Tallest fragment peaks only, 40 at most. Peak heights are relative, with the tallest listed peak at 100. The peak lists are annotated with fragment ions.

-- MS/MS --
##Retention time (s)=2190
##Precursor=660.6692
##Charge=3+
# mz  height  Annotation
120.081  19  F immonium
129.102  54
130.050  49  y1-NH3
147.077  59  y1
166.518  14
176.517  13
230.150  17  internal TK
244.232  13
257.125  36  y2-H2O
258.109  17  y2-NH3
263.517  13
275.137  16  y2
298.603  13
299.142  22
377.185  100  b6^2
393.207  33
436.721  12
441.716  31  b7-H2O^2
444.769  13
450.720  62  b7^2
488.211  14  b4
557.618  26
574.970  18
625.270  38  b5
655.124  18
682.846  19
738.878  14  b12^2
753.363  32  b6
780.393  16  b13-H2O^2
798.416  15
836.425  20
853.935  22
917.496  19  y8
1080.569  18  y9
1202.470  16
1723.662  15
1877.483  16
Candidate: DSREHKFYATKITQQQ, very strong
Modified residues: none; Elemental formula: C86H134N26O28; Calculated monoisotopic mass: 1978.9861 Da; Mass error: -0.2 ppm; Intensity explained: 59%; Cleavages seen: 8 of 15; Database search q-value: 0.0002; Observed mass: 1978.986 Da

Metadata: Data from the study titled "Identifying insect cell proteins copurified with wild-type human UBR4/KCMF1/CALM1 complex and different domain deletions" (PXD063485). The sample comes from Trichoplusia ni. The sample: strain: High Five cells; material: purified recombinant human UBR4/KCMF1/CALM1 complex with copurified insect proteins; extract: HisTrap affinity and size-exclusion purification. enzyme=Asp-N. Instrument used: Orbitrap Exploris 480. Fragmentation used: HCD.